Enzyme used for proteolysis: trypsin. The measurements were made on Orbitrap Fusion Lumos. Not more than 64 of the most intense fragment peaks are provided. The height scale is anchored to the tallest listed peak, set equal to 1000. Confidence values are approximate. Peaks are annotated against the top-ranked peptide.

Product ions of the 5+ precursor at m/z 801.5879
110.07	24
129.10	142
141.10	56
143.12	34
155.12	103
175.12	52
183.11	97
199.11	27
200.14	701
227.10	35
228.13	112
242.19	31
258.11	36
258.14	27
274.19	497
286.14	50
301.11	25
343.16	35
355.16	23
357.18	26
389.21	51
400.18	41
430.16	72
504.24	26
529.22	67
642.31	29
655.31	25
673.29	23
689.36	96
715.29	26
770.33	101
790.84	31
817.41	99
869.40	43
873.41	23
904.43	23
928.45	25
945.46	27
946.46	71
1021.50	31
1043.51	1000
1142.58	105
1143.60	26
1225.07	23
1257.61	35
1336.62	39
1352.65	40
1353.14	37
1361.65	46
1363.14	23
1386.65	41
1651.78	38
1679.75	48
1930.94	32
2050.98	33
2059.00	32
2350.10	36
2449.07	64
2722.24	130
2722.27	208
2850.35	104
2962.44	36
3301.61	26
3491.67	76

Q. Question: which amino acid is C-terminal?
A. Arginine (R).

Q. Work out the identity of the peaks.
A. 175.12 is y1 +R | 274.19 is y2 +V | 389.21 is y3 +D | 504.24 is y4 +D | 689.36 is y6 +GK | 817.41 is y7 +Q | 946.46 is y8 +E | 1043.51 is y9 +P | 1142.58 is y10 +V | 1257.61 is y11 +D | 1386.65 is y12 +E | 1930.94 is y17 | 2059.00 is y18 +Q | 2722.27 is y24 | 1361.65 is y24^2 | 2850.35 is y25 +K | 1021.50 is y27^3 +VI | 3491.67 is y31 | 228.13 is b2 +NI | 343.16 is b3 +D | 400.18 is b4 +G | 928.45 is y8-H2O | 1353.14 is y24-NH3^2 | 3301.61 is y29-H2O | 1651.78 is y29-NH3^2 | 200.14 is a2 | 199.11 is internal PE-CO | 227.10 is internal PE | 242.19 is internal IK | 258.11 is internal QE | 258.14 is internal KE | 286.14 is internal IDG | 301.11 is internal GDQ | 355.16 is internal PEQ | 357.18 is internal QEV | 430.16 is internal GDQE | 655.31 is internal PEQGKD | 110.07 is imm(H)

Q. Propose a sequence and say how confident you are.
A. NIDGIGDQEVIKPENGEHQDSTLKEDVPEQGKDDVR
Conf.: confident

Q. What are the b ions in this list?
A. b2, b3 and b4.